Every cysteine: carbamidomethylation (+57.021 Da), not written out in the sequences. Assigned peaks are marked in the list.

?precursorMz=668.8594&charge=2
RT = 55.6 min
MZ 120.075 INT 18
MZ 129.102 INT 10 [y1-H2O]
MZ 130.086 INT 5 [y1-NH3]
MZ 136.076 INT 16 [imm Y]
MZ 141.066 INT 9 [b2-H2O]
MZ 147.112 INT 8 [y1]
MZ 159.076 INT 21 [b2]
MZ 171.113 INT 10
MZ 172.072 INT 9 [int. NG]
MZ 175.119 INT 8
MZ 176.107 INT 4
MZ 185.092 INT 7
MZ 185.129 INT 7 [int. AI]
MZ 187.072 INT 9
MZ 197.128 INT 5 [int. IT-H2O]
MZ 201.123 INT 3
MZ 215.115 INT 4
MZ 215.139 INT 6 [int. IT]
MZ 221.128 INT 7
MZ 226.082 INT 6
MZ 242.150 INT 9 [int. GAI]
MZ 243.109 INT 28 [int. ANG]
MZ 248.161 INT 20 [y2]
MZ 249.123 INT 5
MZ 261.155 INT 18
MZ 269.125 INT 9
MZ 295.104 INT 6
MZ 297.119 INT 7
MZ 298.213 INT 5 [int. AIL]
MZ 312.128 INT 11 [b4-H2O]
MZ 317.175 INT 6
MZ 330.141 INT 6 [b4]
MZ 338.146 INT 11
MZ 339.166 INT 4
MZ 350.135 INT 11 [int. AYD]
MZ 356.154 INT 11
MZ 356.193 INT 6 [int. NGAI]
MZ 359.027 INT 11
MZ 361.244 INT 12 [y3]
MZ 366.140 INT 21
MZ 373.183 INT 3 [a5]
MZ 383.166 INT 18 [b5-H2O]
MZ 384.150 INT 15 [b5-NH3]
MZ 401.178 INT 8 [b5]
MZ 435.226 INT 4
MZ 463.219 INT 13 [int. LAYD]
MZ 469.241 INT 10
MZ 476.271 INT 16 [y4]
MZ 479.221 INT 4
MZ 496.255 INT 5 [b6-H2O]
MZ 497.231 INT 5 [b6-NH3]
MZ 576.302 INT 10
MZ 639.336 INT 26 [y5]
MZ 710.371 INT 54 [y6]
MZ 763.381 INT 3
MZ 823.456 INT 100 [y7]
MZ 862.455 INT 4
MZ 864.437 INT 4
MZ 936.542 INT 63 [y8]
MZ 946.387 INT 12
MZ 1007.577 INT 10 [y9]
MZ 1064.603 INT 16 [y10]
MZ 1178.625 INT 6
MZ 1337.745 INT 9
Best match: SANGAILAYDITK (confident)
Precursor error: +0.6 ppm; Intensity explained: 69%; Bonds covered: 11 of 12; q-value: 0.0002; Source protein: Ras-related protein Rab-43 (RAB43, Q86YS6); Location: 90-102; Precursor neutral mass: 1335.704 Da; Residues whose order the peaks leave open: S1-A2

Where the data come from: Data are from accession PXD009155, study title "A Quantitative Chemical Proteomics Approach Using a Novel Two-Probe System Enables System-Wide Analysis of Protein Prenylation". The study covers Homo sapiens and Mus musculus. Proteolytic enzyme: trypsin. The measurements were made on Q Exactive.